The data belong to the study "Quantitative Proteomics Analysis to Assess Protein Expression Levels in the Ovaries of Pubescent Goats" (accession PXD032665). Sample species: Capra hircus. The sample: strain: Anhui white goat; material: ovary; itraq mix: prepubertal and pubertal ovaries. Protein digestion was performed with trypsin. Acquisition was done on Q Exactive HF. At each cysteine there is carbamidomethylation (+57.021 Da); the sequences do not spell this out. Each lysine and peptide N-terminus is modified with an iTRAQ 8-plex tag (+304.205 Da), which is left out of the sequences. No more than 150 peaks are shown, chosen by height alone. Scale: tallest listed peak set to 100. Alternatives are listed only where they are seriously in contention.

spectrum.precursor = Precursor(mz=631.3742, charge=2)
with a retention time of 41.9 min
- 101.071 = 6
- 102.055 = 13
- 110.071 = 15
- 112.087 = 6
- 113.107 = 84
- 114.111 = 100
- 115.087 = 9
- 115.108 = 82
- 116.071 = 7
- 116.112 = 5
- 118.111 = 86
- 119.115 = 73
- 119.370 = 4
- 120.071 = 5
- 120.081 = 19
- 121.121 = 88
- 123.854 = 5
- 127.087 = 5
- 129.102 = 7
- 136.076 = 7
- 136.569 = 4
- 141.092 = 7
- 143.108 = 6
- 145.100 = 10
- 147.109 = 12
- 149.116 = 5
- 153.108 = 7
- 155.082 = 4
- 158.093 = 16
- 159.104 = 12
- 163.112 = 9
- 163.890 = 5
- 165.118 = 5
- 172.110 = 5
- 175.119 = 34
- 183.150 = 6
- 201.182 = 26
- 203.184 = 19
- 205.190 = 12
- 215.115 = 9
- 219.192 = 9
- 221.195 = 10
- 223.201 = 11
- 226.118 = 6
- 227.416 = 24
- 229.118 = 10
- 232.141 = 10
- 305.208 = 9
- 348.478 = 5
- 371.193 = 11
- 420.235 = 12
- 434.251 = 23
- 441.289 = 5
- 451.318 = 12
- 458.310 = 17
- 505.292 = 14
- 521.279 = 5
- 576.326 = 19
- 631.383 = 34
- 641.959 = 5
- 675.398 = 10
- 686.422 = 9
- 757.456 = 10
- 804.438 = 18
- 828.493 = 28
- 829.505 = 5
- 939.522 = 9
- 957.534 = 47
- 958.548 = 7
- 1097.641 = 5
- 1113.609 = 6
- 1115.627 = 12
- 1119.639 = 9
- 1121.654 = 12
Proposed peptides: {"EAAVELLGR": 0.99}
Mods: only the fixed ones; Formula: C48[13C]7H96N15[15N]O17; Monoisotopic mass: 1260.7345 Da; Intensity explained: 60%
Peak identities:
- 175.119: y1+
- 232.141: y2+
- 458.310: y4+
- 686.422: y6+
- 757.456: y7+
- 828.493: y8+
- 434.251: b1+
- 505.292: b2+
- 576.326: b3+
- 675.398: b4+
- 804.438: b5+
- 158.093: y1-NH3+
- 215.115: y2-NH3+
- 441.289: y4-NH3+
- 371.193: internal AAVE
- 102.055: E immonium
- 112.087: R-NH3 immonium
- 113.107: tag reporter
- 114.111: tag reporter
- 115.108: tag reporter
- 116.112: tag reporter
- 118.111: tag reporter
- 119.115: tag reporter
- 121.121: tag reporter